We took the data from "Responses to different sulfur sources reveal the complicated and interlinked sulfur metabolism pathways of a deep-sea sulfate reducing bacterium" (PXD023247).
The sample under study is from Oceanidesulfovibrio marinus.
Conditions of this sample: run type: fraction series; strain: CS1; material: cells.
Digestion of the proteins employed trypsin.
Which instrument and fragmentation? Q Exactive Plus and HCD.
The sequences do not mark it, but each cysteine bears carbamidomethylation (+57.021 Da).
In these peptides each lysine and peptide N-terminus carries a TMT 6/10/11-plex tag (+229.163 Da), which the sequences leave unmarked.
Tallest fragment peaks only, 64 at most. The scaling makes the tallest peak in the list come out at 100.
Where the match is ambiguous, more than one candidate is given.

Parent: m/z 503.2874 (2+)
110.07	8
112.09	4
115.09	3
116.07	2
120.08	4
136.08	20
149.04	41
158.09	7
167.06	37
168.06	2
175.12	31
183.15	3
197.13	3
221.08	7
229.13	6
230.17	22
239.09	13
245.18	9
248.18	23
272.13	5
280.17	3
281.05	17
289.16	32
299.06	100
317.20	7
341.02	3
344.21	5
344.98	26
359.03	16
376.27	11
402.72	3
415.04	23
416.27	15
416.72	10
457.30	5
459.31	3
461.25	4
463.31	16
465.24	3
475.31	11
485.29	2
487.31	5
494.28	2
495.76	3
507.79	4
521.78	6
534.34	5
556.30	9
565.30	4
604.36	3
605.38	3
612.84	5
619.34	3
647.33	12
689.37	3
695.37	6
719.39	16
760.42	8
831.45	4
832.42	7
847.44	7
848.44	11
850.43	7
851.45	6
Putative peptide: SGSWLAR 90%
Intensity explained: 16%
Cleavages seen: 5 of 6
Observed mass: 1004.560 Da
Fragment assignments: 112.09 (immonium R-NH3), 158.09 (y1-NH3), 175.12 (y1), 229.13 (y2-NH3), 230.17 (cleaved tag), 317.20 (b1), 461.25 (b3), 494.28 (precursor-H2O(2+)), 619.34 (a4), 647.33 (b4), 689.37 (y6), 760.42 (b5), 831.45 (b6)
Probable co-eluting peptide: HNVDHPISLYAASK [z=4] - 376.27 (y1), 463.31 (y2), 534.34 (y3), 605.38 (y4), 695.37 (b4), 832.42 (b5)